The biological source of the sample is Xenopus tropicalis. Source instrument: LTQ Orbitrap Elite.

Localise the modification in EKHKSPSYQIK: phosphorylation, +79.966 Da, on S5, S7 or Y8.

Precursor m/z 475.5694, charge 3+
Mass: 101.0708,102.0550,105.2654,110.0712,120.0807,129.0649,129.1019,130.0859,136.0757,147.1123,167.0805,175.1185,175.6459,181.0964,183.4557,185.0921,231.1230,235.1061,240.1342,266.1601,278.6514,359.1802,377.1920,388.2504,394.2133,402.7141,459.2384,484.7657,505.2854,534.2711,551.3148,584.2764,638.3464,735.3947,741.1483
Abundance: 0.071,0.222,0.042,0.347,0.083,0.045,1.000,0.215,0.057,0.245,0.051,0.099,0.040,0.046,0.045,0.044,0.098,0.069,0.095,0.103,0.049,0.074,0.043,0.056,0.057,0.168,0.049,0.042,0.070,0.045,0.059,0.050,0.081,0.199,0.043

Agreement with y5 at 638.3464 and y6 at 735.3947 is found for S5 but not for S7. What is seen for y4 at 551.3148, y5 at 638.3464 and y6 at 735.3947 fits S5 and does not fit Y8. Modified at S5: EKHKS[Phospho]PSYQIK.

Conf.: secure, 99%
Fragment matches:
* 147.1123 = y1
* 388.2504 = y3
* 551.3148 = y4
* 638.3464 = y5
* 735.3947 = y6
* 584.2764 = y9^2
* 129.1019 = y1-H2O
* 130.0859 = y1-NH3
* 402.7141 = y7-H3PO4^2
* 240.1342 = b2-H2O
* 377.1920 = b3-H2O
* 505.2854 = b4-H2O
* 102.0550 = a1
* 167.0805 = int PS-H2O
* 185.0921 = int PS
* 266.1601 = int KH
* 101.0708 = immonium Q
* 110.0712 = immonium H
* 136.0757 = immonium Y